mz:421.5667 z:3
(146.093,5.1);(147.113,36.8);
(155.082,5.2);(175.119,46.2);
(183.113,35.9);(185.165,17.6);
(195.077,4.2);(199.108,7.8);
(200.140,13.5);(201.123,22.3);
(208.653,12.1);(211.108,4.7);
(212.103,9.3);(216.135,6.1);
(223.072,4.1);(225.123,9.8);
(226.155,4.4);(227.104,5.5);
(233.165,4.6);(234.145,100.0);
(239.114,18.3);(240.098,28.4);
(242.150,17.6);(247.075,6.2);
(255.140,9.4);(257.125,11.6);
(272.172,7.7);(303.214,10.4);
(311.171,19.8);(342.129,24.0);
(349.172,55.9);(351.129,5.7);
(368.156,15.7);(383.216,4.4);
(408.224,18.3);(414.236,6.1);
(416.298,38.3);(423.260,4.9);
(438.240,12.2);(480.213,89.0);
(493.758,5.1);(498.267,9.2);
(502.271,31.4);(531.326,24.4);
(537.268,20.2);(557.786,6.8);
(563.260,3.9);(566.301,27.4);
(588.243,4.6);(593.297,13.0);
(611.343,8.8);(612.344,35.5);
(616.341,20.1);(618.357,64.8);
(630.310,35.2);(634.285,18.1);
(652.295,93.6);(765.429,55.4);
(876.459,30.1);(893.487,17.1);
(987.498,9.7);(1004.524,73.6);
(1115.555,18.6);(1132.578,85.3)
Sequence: IQQQFSDLKR, probability 99%
Elemental formula: C55H91N17O17 | Theoretical neutral mass: 1261.6779 Da | Mass error: +0.3 ppm | Bonds covered: 8 of 9 | Source protein: Pre-mRNA-processing factor 6 (Prpf6, Q91YR7) | Taxon: Mus musculus | Observed mass: 1261.678 Da
Peak assignments: y1 (175.12), y3-NH3^2 (200.14), y3^2 (208.65), b2-NH3 (225.12), b2 (242.15), y2 (303.21), y6^2 (383.22), y3 (416.30), y7-H2O^2 (438.24), b4 (498.27), y8-H2O^2 (502.27), y4 (531.33), y9-H2O^2 (566.30), y5 (618.36), y6 (765.43), y7-NH3 (876.46), y7 (893.49), y8-NH3 (1004.52), y9-NH3 (1132.58)

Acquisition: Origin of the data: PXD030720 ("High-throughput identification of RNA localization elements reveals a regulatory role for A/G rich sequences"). Species: Mus musculus. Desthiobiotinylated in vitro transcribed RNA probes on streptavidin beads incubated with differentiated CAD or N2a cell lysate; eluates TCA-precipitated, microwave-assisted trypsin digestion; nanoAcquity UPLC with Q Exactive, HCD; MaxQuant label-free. Conditions of this sample: material: RNA pull-down eluate from differentiated neuronal cell lysate; extract: desthiobiotinylated RNA affinity purification. Protease used: trypsin. Tandem mass spectra were obtained on Q Exactive HF. These are deconvoluted peaks, so an ion of higher charge, the precursor included, can appear at its 1+ m/z.